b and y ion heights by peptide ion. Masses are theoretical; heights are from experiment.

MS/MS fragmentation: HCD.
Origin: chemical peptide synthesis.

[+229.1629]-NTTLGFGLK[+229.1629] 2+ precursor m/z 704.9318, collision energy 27
<pre>
[344.213, 610] = b1
[376.276, 740] = y1
[445.261, 470] = b2
[489.360, 160] = y2
[546.308, 370] = b3
[546.381, 520] = y3
[659.393, 720] = b4
[693.450, 290] = y4
[716.414, 340] = b5
[750.471, 1000] = y5
[863.555, 350] = y6
[920.504, 130] = b7
[964.603, 280] = y7
[1033.588, 240] = b8
[1065.651, 250] = y8
</pre>

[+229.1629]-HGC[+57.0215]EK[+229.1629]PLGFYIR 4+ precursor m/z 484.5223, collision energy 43
<pre>
[175.119, 560] = y1
[184.118, 830] = b1^2+
[212.629, 200] = b2^2+
[288.203, 180] = y2
[292.644, 470] = b3^2+
[357.166, 260] = b4^2+
[357.532, 390] = b5^3+
[367.229, 590] = b1
[389.883, 30] = b6^3+
[424.251, 550] = b2
[433.250, 20] = y7^2+
[451.266, 350] = y3
[535.794, 690] = b5^2+
[584.281, 340] = b3
[598.335, 150] = y4
[611.879, 110] = y8^2+
[640.863, 30] = b7^2+
[655.356, 1000] = y5
[669.374, 30] = b8^2+
[713.324, 180] = b4
[768.440, 360] = y6
[865.493, 460] = y7
</pre>

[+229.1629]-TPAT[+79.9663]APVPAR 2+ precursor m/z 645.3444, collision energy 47
<pre>
[175.119, 1000] = y1
[246.156, 30] = y2
[270.169, 30] = y5^2+
[331.218, 970] = b1
[343.209, 470] = y3
[428.271, 20] = b2
[442.277, 40] = y4
[499.308, 130] = b3
[539.330, 440] = y5
[610.367, 240] = y6
</pre>

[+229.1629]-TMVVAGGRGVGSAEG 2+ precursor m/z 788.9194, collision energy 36
<pre>
[331.218, 410] = b1
[462.258, 520] = b2
[501.292, 140] = b8^2+
[561.327, 510] = b3
[651.364, 110] = b12^2+
[660.395, 360] = b4
[686.882, 90] = b13^2+
[731.432, 250] = b5
[751.403, 330] = b14^2+
[788.454, 1000] = b6
[845.475, 110] = b7
[846.406, 130] = y10
[917.444, 370] = y11
[1016.512, 360] = y12
[1115.580, 210] = y13
[1246.621, 320] = y14
</pre>

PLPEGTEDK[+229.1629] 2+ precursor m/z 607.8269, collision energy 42
<pre>
[211.144, 170] = b2
[376.276, 1000] = y1
[491.303, 430] = y2
[494.261, 70] = b5
[502.759, 150] = y7^2+
[620.345, 360] = y3
[721.393, 170] = y4
[778.414, 850] = y5
[907.457, 390] = y6
[1004.510, 180] = y7
</pre>

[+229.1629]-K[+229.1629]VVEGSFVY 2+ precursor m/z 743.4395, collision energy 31
<pre>
[182.081, 40] = y1
[281.150, 50] = y2
[457.807, 140] = b4^2+
[486.318, 90] = b5^2+
[529.834, 710] = b6^2+
[587.428, 50] = b1
[603.368, 1000] = b7^2+
[652.903, 540] = b8^2+
[686.497, 40] = b2
[785.565, 50] = b3
[914.608, 60] = b4
[971.629, 40] = b5
[1058.661, 150] = b6
[1205.729, 110] = b7
[1304.798, 20] = b8
</pre>

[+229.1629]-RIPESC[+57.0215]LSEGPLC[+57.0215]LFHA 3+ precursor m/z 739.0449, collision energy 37
<pre>
[193.639, 20] = b1^2+
[227.114, 740] = y2
[363.229, 50] = b4^2+
[374.182, 150] = y3
[386.271, 60] = b1
[406.745, 40] = b5^2+
[429.221, 40] = y7^2+
[486.760, 170] = b6^2+
[487.266, 120] = y4
[499.355, 60] = b2
[543.302, 90] = b7^2+
[586.818, 170] = b8^2+
[647.297, 80] = y5
[651.340, 300] = b9^2+
[679.850, 1000] = b10^2+
[725.451, 50] = b4
[728.377, 220] = b11^2+
[760.381, 30] = y6
[784.919, 580] = b12^2+
[812.483, 20] = b5
[857.434, 40] = y7
[864.934, 570] = b13^2+
[914.455, 50] = y8
[921.476, 190] = b14^2+
[972.513, 20] = b6
[995.010, 70] = b15^2+
[1130.530, 30] = y10
[1172.630, 20] = b8
[1301.672, 40] = b9
[1358.694, 60] = b10
[1568.830, 30] = b12
</pre>

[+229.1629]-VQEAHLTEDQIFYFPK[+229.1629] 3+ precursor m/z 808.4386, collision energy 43
<pre>
[237.168, 20] = y2^2+
[329.239, 100] = b1
[376.276, 310] = y1
[397.722, 630] = b5^2+
[454.264, 140] = b6^2+
[457.297, 110] = b2
[473.328, 1000] = y2
[504.787, 130] = b7^2+
[569.309, 80] = b8^2+
[586.340, 410] = b3
[620.397, 160] = y3
[626.822, 270] = b9^2+
[657.377, 860] = b4
[690.852, 100] = b10^2+
[783.460, 60] = y4
[794.436, 280] = b5
[907.520, 60] = b6
[930.529, 50] = y5
[1252.637, 20] = b9
</pre>

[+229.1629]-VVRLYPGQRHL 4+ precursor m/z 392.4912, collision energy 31
<pre>
[132.102, 530] = y1
[269.161, 220] = y2
[277.164, 50] = y4^2+
[292.708, 290] = b3^2+
[329.239, 80] = b1
[349.250, 220] = b4^2+
[354.201, 450] = y6^2+
[425.262, 300] = y3
[430.781, 1000] = b5^2+
[433.601, 680] = b9^3+
[479.288, 520] = b10^3+
[507.819, 250] = b7^2+
[553.320, 400] = y4
[571.848, 160] = b8^2+
[610.342, 780] = y5
[649.898, 300] = b9^2+
[707.395, 630] = y6
</pre>

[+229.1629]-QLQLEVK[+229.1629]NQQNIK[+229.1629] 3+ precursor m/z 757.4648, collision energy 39
<pre>
[358.229, 1000] = b1
[376.276, 490] = y1
[471.313, 490] = b2
[489.360, 190] = y2
[599.371, 680] = b3
[603.403, 150] = y3
[706.437, 40] = b8^2+
[712.456, 270] = b4
[715.448, 60] = y8^2+
[731.461, 100] = y4
[841.498, 450] = b5
[940.567, 160] = b6
[973.563, 60] = y6
</pre>

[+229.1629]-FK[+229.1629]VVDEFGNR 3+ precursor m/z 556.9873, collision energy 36
<pre>
[175.119, 360] = y1
[289.162, 20] = y2
[346.183, 40] = y3
[367.752, 220] = b2^2+
[377.239, 90] = b1
[417.286, 280] = b3^2+
[466.820, 220] = b4^2+
[493.252, 330] = y4
[524.334, 1000] = b5^2+
[588.855, 650] = b6^2+
[622.294, 550] = y5
[646.862, 140] = y9^2+
[662.389, 170] = b7^2+
[690.900, 230] = b8^2+
[737.321, 180] = y6
[747.922, 280] = b9^2+
[833.565, 10] = b3
[836.390, 140] = y7
[935.458, 100] = y8
[1047.660, 10] = b5
[1176.703, 10] = b6
</pre>

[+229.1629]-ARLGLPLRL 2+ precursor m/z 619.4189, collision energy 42
<pre>
[132.102, 94] = y1
[288.203, 264] = y2
[301.207, 396] = b1
[314.211, 170] = b4^2+
[370.753, 283] = b5^2+
[401.287, 38] = y3
[419.279, 1000] = b6^2+
[457.308, 434] = b2
[469.319, 94] = y8^2+
[475.821, 528] = b7^2+
[498.340, 396] = y4
[553.872, 1000] = b8^2+
[570.393, 57] = b3
[627.414, 208] = b4
[668.445, 660] = y6
[740.498, 434] = b5
[781.529, 377] = y7
[837.551, 94] = b6
[937.631, 38] = y8
[950.635, 698] = b7
</pre>